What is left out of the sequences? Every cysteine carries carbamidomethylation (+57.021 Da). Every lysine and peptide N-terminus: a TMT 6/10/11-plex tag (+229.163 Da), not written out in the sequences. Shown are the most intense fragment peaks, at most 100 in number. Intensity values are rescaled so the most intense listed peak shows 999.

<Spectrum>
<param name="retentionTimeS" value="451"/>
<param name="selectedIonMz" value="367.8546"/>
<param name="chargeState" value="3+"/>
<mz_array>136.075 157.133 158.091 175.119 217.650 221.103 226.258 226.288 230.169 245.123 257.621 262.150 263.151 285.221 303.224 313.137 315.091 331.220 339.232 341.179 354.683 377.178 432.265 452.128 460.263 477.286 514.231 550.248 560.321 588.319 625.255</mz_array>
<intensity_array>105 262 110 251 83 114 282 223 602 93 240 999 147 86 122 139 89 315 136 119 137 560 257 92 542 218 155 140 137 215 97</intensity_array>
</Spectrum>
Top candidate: TEQHDSR
ID confidence: confident, 99%
Runners-up: none found
Explained intensity: 69%
Bonds covered: 6 of 6
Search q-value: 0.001
From protein: Semaphorin-3A (SEMA3A, Q14563)
Protein positions: 213-219
Organism: Homo sapiens
Measured neutral mass: 1100.542 Da
Assignments:
158.091	y1-NH3
175.119	y1
230.169	whole tag
245.123	y2-NH3
257.621	y4++
262.150	y2
303.224	a1
313.137	y5-NH3++
331.220	b1
354.683	b4-NH3++
377.178	y3
432.265	a2
460.263	b2
514.231	y4
560.321	a3
588.319	b3

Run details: Biological source: Homo sapiens. Experimental condition: strain: SaOS-2; material: osteosarcoma cells; tmt mix: MST4 overexpression and empty vector control, three replicates each. Proteolysis: trypsin. Fragmentation was carried out by HCD, with Orbitrap Fusion as the instrument.